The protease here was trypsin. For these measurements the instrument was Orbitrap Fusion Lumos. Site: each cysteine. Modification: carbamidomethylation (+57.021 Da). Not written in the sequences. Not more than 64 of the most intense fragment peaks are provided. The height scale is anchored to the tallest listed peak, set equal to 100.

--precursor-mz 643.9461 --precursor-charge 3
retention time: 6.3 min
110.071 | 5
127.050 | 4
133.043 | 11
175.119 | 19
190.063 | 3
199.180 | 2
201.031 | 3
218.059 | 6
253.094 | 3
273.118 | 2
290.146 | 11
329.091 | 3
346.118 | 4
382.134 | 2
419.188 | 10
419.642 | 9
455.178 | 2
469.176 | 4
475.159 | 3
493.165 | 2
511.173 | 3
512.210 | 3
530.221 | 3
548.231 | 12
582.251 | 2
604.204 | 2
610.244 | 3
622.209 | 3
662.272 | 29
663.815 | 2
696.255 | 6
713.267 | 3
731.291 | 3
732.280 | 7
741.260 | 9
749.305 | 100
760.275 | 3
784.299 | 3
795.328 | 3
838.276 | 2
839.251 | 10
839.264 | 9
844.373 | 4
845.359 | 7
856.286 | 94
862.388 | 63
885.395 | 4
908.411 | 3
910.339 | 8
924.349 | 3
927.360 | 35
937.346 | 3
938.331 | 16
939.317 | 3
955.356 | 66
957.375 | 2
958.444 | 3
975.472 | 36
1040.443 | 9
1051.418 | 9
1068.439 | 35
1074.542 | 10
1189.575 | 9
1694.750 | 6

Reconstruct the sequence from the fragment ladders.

The precursor at m/z 643.9461, charge 3+, has a neutral mass of 1928.816 Da.

With water plus a proton (19.018) as the starting point, the y ladder from the C-terminus reads:
y1 175.119: +156.101 = R
y2 290.146: +115.027 = D
y3 419.188: +129.042 = E
y4 548.231: +129.043 = E
y5 662.272: +114.041 = N
y6 749.305: +87.033 = S
y7 862.388: +113.083 = L/I
y8 975.472: +113.084 = L/I
y9 1074.542: +99.070 = V
y10 1189.575: +115.033 = D
From the last y ion to the whole peptide (MH+): 740.25 = residues left unassigned

b ions: N-terminus first, starting mass one proton (1.007):
b2 218.059: +217.052 = a gap consistent with C(+57.02) + G
b3 346.118: +128.059 = Q
b4 475.159: +129.041 = E
b5 604.204: +129.045 = E
b6 741.260: +137.056 = H
b7 856.286: +115.026 = D
b8 955.356: +99.070 = V
b9 1068.439: +113.083 = L/I

From these steps alone: [217.052]QEEHDVLLSNEEDR. Read L as L or I.

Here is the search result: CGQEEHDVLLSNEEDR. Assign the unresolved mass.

217.052 Da is C[Carbamidomethyl]G, whose residues add up to 217.052.
Total: 1928.817 Da calculated, 1928.816 Da from the precursor.

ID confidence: near certain
Fragment assignments: immonium H = 110.071; a1 = 133.043; y1 = 175.119; a2 = 190.063; b2 = 218.059; internal HD = 253.094; y2-NH3 = 273.118; y2 = 290.146; b3-NH3 = 329.091; b3 = 346.118; internal EHD = 382.134; y3 = 419.188; b7-H2O++ = 419.642; b8-H2O++ = 469.176; b4 = 475.159; y4-H2O = 530.221; y4 = 548.231; b5 = 604.204; y5 = 662.272; y11++ = 663.815; a6 = 713.267; y6-H2O = 731.291; y6-NH3 = 732.280; b6 = 741.260; y6 = 749.305; b7-H2O = 838.276; b7-NH3 = 839.264; y7-H2O = 844.373; y7-NH3 = 845.359; b7 = 856.286; y7 = 862.388; y15++ = 885.395; a8 = 927.360; b8-H2O = 937.346; b8-NH3 = 938.331; b8 = 955.356; y8-NH3 = 958.444; y8 = 975.472; a9 = 1040.443; b9-NH3 = 1051.418; b9 = 1068.439; y9 = 1074.542; y10 = 1189.575; y14-H2O = 1694.750